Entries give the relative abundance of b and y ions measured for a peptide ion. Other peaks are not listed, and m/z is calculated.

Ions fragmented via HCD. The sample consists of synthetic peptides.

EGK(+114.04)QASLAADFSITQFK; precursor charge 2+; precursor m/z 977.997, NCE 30
* 147.113 -> 13.0 "y1"
* 294.181 -> 47.0 "y2"
* 422.240 -> 25.0 "y3"
* 429.209 -> 97.0 "b3"
* 523.287 -> 90.0 "y4"
* 557.268 -> 16.0 "b4"
* 628.305 -> 22.0 "b5"
* 636.372 -> 19.0 "y5"
* 715.337 -> 11.0 "b6"
* 723.404 -> 40.0 "y6"
* 828.421 -> 15.0 "b7"
* 870.472 -> 43.0 "y7"
* 899.458 -> 11.0 "b8"
* 985.499 -> 44.0 "y8"
* 1056.536 -> 68.0 "y9"
* 1127.573 -> 100.0 "y10"
* 1240.657 -> 35.0 "y11"
* 1327.689 -> 71.0 "y12"
* 1398.726 -> 54.0 "y13"
* 1526.785 -> 15.0 "y14"

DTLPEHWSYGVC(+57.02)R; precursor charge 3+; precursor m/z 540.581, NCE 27
* 175.119 -> 2.0 "y1"
* 217.082 -> 17.0 "b2"
* 327.655 -> 1.0 "y5++"
* 335.150 -> 2.0 "y2"
* 434.218 -> 1.0 "y3"
* 491.239 -> 8.0 "y4"
* 532.740 -> 20.0 "y8++"
* 597.261 -> 3.0 "y9++"
* 645.788 -> 100.0 "y10++"
* 654.303 -> 5.0 "y5"
* 702.330 -> 31.0 "y11++"
* 741.335 -> 8.0 "y6"
* 927.414 -> 8.0 "y7"
* 1064.473 -> 1.0 "y8"

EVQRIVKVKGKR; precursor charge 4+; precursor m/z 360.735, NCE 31
* 175.119 -> 74.0 "y1"
* 180.621 -> 9.0 "y3++"
* 244.669 -> 15.0 "y4++"
* 294.203 -> 30.0 "y5++"
* 303.214 -> 9.0 "y2"
* 358.250 -> 79.0 "y6++"
* 360.235 -> 92.0 "y3"
* 361.921 -> 90.0 "y9+++"
* 404.607 -> 100.0 "y10+++"
* 407.785 -> 39.0 "y7++"
* 437.630 -> 17.0 "y11+++"
* 464.327 -> 9.0 "y8++"
* 488.330 -> 92.0 "y4"
* 587.399 -> 53.0 "y5"
* 715.494 -> 7.0 "y6"